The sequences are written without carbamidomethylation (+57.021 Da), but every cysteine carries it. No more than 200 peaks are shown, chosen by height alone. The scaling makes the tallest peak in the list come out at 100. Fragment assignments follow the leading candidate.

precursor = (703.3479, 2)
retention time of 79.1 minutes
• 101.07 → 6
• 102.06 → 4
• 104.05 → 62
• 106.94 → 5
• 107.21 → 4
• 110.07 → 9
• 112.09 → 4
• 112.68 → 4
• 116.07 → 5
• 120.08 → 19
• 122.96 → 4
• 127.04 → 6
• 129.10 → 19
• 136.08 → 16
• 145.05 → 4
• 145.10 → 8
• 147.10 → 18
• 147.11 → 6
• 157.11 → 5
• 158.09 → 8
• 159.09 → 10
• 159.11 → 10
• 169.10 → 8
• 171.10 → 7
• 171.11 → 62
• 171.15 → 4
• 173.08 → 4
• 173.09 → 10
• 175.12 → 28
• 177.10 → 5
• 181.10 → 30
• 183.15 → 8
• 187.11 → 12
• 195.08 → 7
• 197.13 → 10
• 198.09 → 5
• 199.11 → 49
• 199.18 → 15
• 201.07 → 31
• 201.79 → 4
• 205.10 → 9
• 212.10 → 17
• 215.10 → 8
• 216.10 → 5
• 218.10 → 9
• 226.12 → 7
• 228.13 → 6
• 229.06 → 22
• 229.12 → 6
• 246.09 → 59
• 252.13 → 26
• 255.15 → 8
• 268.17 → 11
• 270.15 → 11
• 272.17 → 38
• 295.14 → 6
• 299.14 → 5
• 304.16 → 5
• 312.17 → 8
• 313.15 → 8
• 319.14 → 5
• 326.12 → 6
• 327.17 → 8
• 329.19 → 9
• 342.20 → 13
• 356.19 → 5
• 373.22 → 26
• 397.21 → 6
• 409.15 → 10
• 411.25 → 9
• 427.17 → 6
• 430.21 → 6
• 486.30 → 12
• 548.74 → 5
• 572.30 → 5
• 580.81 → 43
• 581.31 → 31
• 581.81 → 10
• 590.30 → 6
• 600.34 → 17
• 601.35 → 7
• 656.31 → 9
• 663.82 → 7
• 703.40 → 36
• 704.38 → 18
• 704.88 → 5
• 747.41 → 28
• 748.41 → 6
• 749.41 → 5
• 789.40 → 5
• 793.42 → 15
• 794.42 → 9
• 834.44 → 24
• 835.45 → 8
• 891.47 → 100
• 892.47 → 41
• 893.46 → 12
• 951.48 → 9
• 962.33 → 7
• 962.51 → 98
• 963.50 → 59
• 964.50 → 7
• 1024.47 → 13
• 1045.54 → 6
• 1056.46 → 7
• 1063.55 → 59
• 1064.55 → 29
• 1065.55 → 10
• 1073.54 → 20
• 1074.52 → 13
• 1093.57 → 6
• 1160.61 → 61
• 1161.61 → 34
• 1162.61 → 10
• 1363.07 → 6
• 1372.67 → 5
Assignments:
175.12,y1
272.17,y2
373.22,y3
486.30,y4
600.34,y5
747.41,y6
834.44,y7
891.47,y8
962.51,y9
1063.55,y10
1160.61,y11
580.81,y11++
246.09,b2
157.11,y1-H2O
158.09,y1-NH3
255.15,y2-NH3
356.19,y3-NH3
1045.54,y10-H2O
229.06,b2-NH3
326.12,b3-NH3
427.17,b4-NH3
218.10,a2
145.10,int. TA-CO
171.11,int. PT-CO
173.09,int. TA
181.10,int. PT-H2O
198.09,int. AGS-H2O
199.11,int. PT
212.10,int. NP
216.10,int. AGS
228.13,int. NI
252.13,int. PTA-H2O
270.15,int. PTA
295.14,int. NPT-H2O
313.15,int. NPT
327.17,int. PTAG
104.05,immonium M
112.09,immonium R-NH3
120.08,immonium F
581.31,y11++ iso1
581.81,y11++ iso2
601.35,y5 iso1
748.41,y6 iso1
835.45,y7 iso1
892.47,y8 iso1
893.46,y8 iso2
963.50,y9 iso1
964.50,y9 iso2
1064.55,y10 iso1
1065.55,y10 iso2
1161.61,y11 iso1
1162.61,y11 iso2
Ranked matches:
1) MNPTAGSFNITPR, firm, 99%
Formula: C60H96N18O19S
Precursor mass error: -0.5 ppm
Explained intensity: 69%
Neutral mass: 1404.681 Da
Cleavage: one end was not made by the enzyme
Order not fixed by the main ion series: M1-N2

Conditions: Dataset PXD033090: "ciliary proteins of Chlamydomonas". Organism(s): Chlamydomonas reinhardtii. Peptides were produced with trypsin as the protease. Instrument used: Q Exactive HF. Fragmentation used: HCD.